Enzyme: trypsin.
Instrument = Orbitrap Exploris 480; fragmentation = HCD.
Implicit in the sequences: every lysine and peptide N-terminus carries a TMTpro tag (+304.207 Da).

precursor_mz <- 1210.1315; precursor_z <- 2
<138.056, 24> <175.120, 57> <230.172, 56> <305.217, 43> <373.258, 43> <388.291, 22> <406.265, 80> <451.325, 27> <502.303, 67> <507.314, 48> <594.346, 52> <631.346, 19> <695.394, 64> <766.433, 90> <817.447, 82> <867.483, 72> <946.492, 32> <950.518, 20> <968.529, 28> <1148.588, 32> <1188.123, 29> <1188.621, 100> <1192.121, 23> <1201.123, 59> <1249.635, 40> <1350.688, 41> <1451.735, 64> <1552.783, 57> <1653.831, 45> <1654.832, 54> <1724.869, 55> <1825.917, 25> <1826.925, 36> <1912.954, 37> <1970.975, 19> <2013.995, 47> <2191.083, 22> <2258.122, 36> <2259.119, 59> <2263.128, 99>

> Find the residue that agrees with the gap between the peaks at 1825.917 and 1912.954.
The observed gap, 87.037, agrees with the residue mass of serine (S), 87.032.

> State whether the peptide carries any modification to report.
Nope.

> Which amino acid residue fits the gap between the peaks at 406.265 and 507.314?
Observed difference: 101.049. Matching residue: threonine (T). Residue mass: 101.048.

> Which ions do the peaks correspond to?
y1 (175.120), intact tag (305.217), y3 (373.258), b1 (406.265), y4 (502.303), b2 (507.314), b3 (594.346), y5 (631.346), b4 (695.394), b5 (766.433), y7 (817.447), b6 (867.483), y8 (946.492), b7-H2O (950.518), b7 (968.529), y10 (1148.588), p-H2O^2+ (1201.123), y11 (1249.635), y12 (1350.688), y13 (1451.735), y14 (1552.783), y15 (1653.831), y15 iso1 (1654.832), y16 (1724.869), y17 (1825.917), y17 iso1 (1826.925), y18 (1912.954), y19 (2013.995)

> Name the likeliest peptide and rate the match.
{"TTSTATTTTTTTESVEEVVR": "99%"}

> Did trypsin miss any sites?
None were missed.

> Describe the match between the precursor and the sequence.
The calculated m/z is 1210.1222, so the error is +7.7 ppm.